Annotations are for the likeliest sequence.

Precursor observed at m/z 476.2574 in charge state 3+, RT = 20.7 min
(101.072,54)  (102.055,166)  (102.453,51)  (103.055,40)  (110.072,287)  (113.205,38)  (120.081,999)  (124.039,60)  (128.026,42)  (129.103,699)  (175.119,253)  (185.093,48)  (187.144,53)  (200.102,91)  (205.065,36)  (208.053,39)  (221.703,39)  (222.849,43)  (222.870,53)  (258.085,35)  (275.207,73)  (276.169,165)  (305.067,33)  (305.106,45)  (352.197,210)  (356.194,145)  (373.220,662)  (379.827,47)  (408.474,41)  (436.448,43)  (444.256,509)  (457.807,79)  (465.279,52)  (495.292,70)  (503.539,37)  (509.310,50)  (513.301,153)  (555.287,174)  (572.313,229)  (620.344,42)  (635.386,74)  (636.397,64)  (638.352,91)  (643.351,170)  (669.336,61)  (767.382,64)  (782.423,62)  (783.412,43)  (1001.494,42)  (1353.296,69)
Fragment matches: immonium E (102.06), immonium F (120.08), y1-H2O (129.10), y2 (275.21), b5-H2O (495.29), y4 (509.31), b5 (513.30), y5-H2O (620.34), y5 (638.35), b6-NH3 (643.35), y6 (767.38), y8 (1001.49)
Interpretation: KLSPSFEESFKK
Assignment confidence: 99%
Alternatives: n/a
Molecular formula: C66H103N15O20; Share of listed intensity explained: 39%; Bonds covered: 6 of 11; Species: Sordaria macrospora; Stretches of unproven order: K1-P4, S9-F10
Likely interfering peptide: LTHLLGM[Oxidation]AQAPTR/3 at m/z 475.59, with y1 (175.12), y2 (276.17), b3 (352.20), y3 (373.22), y4 (444.26), b4 (465.28), y5 (572.31), b6 (635.39), b7 (782.42)

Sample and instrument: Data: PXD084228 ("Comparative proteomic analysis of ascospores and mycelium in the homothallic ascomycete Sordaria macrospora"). Sample species: Sordaria macrospora. Recorded for this sample: genotype: wild type; medium: SWG medium. Digestion enzyme: trypsin. Tandem mass spectra were obtained on Q Exactive HF by means of HCD fragmentation.